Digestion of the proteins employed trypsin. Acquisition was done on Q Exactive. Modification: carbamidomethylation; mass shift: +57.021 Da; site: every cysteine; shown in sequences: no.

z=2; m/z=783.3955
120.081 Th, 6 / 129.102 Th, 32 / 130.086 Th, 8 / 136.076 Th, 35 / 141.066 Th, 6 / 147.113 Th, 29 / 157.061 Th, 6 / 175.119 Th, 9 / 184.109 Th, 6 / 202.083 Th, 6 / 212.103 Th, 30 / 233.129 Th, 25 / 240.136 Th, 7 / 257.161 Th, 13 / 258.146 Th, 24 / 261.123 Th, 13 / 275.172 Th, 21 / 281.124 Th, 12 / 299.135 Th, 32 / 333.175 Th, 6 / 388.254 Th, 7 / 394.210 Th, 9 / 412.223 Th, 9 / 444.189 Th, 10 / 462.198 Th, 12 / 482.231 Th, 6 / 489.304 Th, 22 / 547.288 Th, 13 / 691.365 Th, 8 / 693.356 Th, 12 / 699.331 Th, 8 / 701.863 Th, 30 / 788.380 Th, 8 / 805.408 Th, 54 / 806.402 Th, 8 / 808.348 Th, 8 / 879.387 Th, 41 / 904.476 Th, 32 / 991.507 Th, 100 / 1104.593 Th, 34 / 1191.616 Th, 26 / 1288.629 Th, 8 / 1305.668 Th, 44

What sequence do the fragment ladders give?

The precursor is at m/z 783.3955, its charge is 2+, and its neutral mass is 1564.776 Da.

Reading the y ions from the C-terminus, with water plus a proton (19.018) as the start:
y1 147.113: +128.095 = K
y2 275.172: +128.059 = Q
y3 388.254: +113.082 = L/I
y4 489.304: +101.050 = T
y6 691.365: +202.061 = a gap that fits A + M, or D + S (order open)
y7 805.408: +114.043 = N
y8 904.476: +99.068 = V
y9 991.507: +87.031 = S
y10 1104.593: +113.086 = L/I
y11 1191.616: +87.023 = S
y12 1305.668: +114.052 = N
Step from the final y ion to the whole peptide (MH+): 260.12 = a gap that fits L/I + M(+15.99), or P + Y (order open)

The b series goes from the N-terminus, and its starting value is a proton (1.007):
b2 261.123: +260.116 = a gap that fits L/I + M(+15.99), or P + Y (order open)
b4 462.198: +201.075 = a gap that fits N + S (order open)

Partial sequence: [260.116]NSLSVN[202.061]TLQK. L = Leu or Ile.

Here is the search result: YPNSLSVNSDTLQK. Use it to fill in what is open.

YP accounts for the 260.116 gap (calc. 260.116).
SD accounts for the 202.061 gap (calc. 202.059).
The peptide's calculated mass is 1564.773 Da.

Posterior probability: 99%
Annotation: [(129.102, "y1-18"), (130.086, "y1-17"), (136.076, "Y immonium"), (147.113, "y1"), (184.109, "internal-PN-28"), (202.083, "internal-NS"), (212.103, "internal-PN"), (233.129, "a2"), (257.161, "y2-18"), (258.146, "y2-17"), (261.123, "b2"), (275.172, "y2"), (281.124, "internal-PNS-18"), (299.135, "internal-PNS"), (388.254, "y3"), (444.189, "b4-18"), (462.198, "b4"), (489.304, "y4"), (691.365, "y6"), (693.356, "y13-17^2"), (701.863, "y13^2"), (788.380, "y7-17"), (805.408, "y7"), (904.476, "y8"), (991.507, "y9"), (1104.593, "y10"), (1191.616, "y11"), (1288.629, "y12-17"), (1305.668, "y12")]